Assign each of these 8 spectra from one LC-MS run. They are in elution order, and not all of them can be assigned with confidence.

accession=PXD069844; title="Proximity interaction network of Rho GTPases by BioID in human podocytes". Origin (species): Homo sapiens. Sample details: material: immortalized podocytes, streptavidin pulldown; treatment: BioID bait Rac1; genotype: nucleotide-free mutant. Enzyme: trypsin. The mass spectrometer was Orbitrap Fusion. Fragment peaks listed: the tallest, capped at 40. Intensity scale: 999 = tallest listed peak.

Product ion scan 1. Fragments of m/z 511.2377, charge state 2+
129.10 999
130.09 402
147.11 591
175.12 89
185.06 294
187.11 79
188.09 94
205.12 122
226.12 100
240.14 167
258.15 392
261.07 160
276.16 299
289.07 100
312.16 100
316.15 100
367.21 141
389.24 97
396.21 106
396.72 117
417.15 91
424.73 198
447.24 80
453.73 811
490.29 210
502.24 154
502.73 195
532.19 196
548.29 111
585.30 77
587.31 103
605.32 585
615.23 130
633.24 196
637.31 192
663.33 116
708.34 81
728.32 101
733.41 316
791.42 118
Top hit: DDK[+58.0055]DTIEK
Posterior probability: 20%
Alternatives: [+58.0055]-DDKDTIEK (prob. 10%)
The doubt is over which residue is modified.
What each peak is for the first candidate: y1-H2O = 129.10; y1-NH3 = 130.09; y1 = 147.11; y2-H2O = 258.15; y2 = 276.16; y3 = 389.24; y6 2+ = 396.21; b3 = 417.15; y7 2+ = 453.73; y4 = 490.29; p-H2O 2+ = 502.24; p-NH3 2+ = 502.73; b4 = 532.19; y5-H2O = 587.31; y5 = 605.32; b5-H2O = 615.23; b5 = 633.24; b6-H2O = 728.32; y6 = 791.42

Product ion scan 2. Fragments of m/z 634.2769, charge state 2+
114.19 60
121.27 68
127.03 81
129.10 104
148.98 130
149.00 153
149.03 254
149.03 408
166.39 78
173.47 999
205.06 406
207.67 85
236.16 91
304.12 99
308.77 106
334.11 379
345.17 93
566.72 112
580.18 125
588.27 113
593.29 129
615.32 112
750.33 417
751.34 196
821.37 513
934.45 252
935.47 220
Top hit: M[+15.9949]GELASES[+27.9949]QGSK
Posterior probability: 15%
Alternatives: M[+15.9949]GELASESQGS[+27.9949]K (prob. 15%); M[+15.9949]GELAS[+27.9949]ESQGSK (prob. 10%)
The doubt is over which residue is modified.
What each peak is for the first candidate: y1-H2O = 129.10; b2 = 205.06; b3 = 334.11; y7 = 750.33; y8 = 821.37; y9 = 934.45

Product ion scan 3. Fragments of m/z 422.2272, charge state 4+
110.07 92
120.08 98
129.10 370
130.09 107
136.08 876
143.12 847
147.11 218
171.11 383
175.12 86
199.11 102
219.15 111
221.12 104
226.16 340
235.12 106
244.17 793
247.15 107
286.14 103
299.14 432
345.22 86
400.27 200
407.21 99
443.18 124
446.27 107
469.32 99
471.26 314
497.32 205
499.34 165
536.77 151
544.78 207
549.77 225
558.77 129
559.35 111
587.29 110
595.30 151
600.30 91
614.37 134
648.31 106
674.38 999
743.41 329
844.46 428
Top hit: not identified

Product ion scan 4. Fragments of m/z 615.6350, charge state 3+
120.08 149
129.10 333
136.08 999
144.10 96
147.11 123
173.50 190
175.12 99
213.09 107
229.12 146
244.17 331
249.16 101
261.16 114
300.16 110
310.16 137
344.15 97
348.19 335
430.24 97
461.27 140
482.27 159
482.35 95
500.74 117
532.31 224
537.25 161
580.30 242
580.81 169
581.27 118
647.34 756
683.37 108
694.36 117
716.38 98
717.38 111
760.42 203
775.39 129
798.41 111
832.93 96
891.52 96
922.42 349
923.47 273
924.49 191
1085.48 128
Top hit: YSDK[+58.0055]ELQYIDAISNK
Posterior probability: 65%
What each peak is: y1-H2O = 129.10; imm Y = 136.08; y1 = 147.11; ID internal = 229.12; y2 = 261.16; IDA internal = 300.16; y3 = 348.19; y4 = 461.27; y5 = 532.31; y6 = 647.34; y7 = 760.42; b7 = 922.42; y8 = 923.47; b8 = 1085.48

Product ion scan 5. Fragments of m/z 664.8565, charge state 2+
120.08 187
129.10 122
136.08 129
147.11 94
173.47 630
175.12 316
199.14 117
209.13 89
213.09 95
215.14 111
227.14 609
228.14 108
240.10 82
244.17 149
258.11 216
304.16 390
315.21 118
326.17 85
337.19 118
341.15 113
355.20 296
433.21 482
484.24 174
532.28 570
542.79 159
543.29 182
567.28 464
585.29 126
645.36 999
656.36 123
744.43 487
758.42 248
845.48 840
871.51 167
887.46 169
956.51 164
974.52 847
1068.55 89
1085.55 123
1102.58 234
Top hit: [+27.9949]-VVQETVLVEER
Posterior probability: 90%
Modified residues: formylation on the N-terminus
Matched intensity: 76%
Cleavages seen: 9 of 10
Order taken from the database: V1-V2
What each peak is: y1 = 175.12; a2 = 199.14; b2-H2O = 209.13; b2 = 227.14; VQ internal = 228.14; QE-H2O internal = 240.10; QE internal = 258.11; y2 = 304.16; b3-H2O = 337.19; b3 = 355.20; y3 = 433.21; b4 = 484.24; y4 = 532.28; y9-H2O 2+ = 542.79; y9-H2O 2+ isotope = 543.29; b5-H2O = 567.28; b5 = 585.29; y5 = 645.36; y6 = 744.43; y7 = 845.48; y8-H2O = 956.51; y8 = 974.52; y9-NH3 = 1085.55; y9 = 1102.58

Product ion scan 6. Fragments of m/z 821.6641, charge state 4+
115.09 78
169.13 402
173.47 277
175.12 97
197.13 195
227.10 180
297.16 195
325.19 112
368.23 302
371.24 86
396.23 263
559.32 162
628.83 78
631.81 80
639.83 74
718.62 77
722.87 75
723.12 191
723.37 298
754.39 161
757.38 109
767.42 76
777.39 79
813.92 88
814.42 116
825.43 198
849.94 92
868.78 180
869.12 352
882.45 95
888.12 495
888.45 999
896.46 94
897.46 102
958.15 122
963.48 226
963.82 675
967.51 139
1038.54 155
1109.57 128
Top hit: unknown

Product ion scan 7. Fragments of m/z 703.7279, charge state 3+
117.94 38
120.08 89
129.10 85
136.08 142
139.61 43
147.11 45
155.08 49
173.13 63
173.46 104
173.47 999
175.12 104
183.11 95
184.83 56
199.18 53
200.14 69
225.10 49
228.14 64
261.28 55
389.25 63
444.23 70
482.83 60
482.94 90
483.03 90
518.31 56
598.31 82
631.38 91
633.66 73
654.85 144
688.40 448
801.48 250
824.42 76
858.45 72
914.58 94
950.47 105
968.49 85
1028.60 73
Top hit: VRPLN[+0.9840]NEGSLNLLGLETIR
Posterior probability: 45%
Alternatives: VRPLNN[+0.9840]EGSLNLLGLETIR (prob. 45%)
The doubt is over which residue is modified.
What each peak is for the first candidate: b2-NH3 2+ = 120.08; y1 = 175.12; LN-CO internal = 200.14; LN internal = 228.14; y3 = 389.25; b11 2+ = 598.31; y5 = 631.38; b12 2+ = 654.85; y6 = 688.40; y7 = 801.48; b7 = 824.42; y8 = 914.58; b9-H2O = 950.47; b9 = 968.49; y9 = 1028.60

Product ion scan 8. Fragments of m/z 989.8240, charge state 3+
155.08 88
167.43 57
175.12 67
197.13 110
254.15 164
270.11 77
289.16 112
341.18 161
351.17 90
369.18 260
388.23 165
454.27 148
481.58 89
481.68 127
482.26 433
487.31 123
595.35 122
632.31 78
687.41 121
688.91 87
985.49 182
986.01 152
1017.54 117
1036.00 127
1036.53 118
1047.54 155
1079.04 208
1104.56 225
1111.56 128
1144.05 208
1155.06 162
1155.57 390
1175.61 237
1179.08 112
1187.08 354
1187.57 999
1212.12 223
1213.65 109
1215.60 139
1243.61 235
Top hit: IDGPVISESTPIAETIM[+15.9949]ASSNESLVVNR, carrying a sodium ion in place of a proton (+21.982 Da) at an undetermined site
Posterior probability: 40%
What each peak is: y1 = 175.12; GPV internal = 254.15; DGP internal = 270.11; y2 = 289.16; DGPV internal = 369.18; y3 = 388.23; a5 = 454.27; b5 = 482.26; y4 = 487.31; b6 = 595.35; y6 = 687.41; y9 = 1017.54; y20 2+ = 1079.04; y10 = 1104.56; y11 = 1175.61; y22 2+ = 1187.08; y23 2+ = 1243.61